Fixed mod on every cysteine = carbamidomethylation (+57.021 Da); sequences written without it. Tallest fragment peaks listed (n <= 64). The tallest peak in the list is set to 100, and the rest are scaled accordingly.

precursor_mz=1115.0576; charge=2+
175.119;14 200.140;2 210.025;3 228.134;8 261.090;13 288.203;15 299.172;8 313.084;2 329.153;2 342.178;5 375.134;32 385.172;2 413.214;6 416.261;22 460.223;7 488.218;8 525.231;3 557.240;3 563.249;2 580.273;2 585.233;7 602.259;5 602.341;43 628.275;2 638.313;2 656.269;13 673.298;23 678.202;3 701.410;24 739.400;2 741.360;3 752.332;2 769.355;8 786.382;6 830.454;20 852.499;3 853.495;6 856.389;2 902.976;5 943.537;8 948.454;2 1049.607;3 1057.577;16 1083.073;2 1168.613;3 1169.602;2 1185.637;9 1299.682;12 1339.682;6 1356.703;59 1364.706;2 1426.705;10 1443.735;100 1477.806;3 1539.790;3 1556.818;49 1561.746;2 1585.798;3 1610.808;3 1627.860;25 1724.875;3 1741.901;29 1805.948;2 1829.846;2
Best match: MENLNALSGNQNLEVWQLR
Match confidence: 99%
Modifications: none
Calculated monoisotopic mass: 2228.1008 Da
Explained intensity: 89%
Protein: Circadian clock protein KaiB2 (kaiB2, P73859)
Protein's organism: Synechocystis sp.
Order taken from the database: M1-E2
What each peak is: 175.119 y1 | 288.203 y2 | 416.261 y3 | 602.341 y4 | 701.410 y5 | 830.454 y6 | 943.537 y7 | 1057.577 y8 | 1185.637 y9 | 1299.682 y10 | 1356.703 y11 | 1443.735 y12 | 1556.818 y13 | 1627.860 y14 | 1741.901 y15 | 261.090 b2 | 375.134 b3 | 488.218 b4 | 602.259 b5 | 673.298 b6 | 786.382 b7 | 1168.613 y9-NH3 | 1339.682 y11-NH3 | 1426.705 y12-NH3 | 1539.790 y13-NH3 | 1724.875 y15-NH3 | 585.233 b5-NH3 | 656.269 b6-NH3 | 769.355 b7-NH3 | 856.389 b8-NH3 | 460.223 a4 | 200.140 internal NL-CO | 228.134 internal NL | 299.172 internal LNA | 342.178 internal NLN | 413.214 internal NLNA

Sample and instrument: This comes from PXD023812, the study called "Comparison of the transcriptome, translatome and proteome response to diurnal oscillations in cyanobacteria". Species of origin: Synechocystis sp. PCC 6803 substr. GT-I. Proteins were cut into peptides with trypsin. Fragmentation was carried out by HCD, with Q Exactive HF as the instrument.